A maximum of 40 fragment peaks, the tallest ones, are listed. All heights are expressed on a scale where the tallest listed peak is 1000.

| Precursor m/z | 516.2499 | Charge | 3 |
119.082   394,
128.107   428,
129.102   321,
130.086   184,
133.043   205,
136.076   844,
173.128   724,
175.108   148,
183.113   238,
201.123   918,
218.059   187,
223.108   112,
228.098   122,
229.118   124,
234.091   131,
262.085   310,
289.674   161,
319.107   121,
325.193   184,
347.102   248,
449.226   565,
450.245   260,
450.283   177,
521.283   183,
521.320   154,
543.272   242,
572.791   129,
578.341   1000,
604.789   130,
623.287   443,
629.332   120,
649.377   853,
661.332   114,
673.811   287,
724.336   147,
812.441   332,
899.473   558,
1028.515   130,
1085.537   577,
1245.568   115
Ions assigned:
450.28  y3
521.32  y4
578.34  y5
289.67  y5^2+
649.38  y6
325.19  y6^2+
812.44  y7
899.47  y8
450.25  y8^2+
1028.52  y9
1085.54  y10
543.27  y10^2+
1245.57  y11
623.29  y11^2+
673.81  y12^2+
724.34  y13^2+
201.12  b2
129.10  y1-H2O
130.09  y1-NH3
183.11  b2-H2O
173.13  a2
218.06  int. C[Carbamidomethyl]G
234.09  int. TC[Carbamidomethyl]-CO
262.09  int. TC[Carbamidomethyl]
319.11  int. TC[Carbamidomethyl]G
347.10  int. C[Carbamidomethyl]GE
133.04  immonium C(cam)
136.08  immonium Y
Match: VTTC[Carbamidomethyl]GESYAGAFRK (confidence 99%)
Theoretical neutral mass: 1545.7246 Da; Share of listed intensity explained: 80%; Bond coverage: 11 of 13

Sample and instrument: Cells separated from substrate by centrifugation, bead-beating lysis, SDS-PAGE with each lane cut into 16 slices, in-gel trypsin digestion, C18 desalting; nanoLC-MS/MS on Q Exactive, 90 min gradient, data-dependent top-10, label-free quantification. Conditions of this sample: organism: SEM1b microbial consortium (Ruminiclostridium thermocellum, Coprothermobacter proteolyticus, Methanothermobacter thermautotrophicus and others); material: cells from culture; medium: spruce cellulose medium; time: 23 h. Protein cleavage by trypsin. Fragmentation: HCD; instrument: Q Exactive.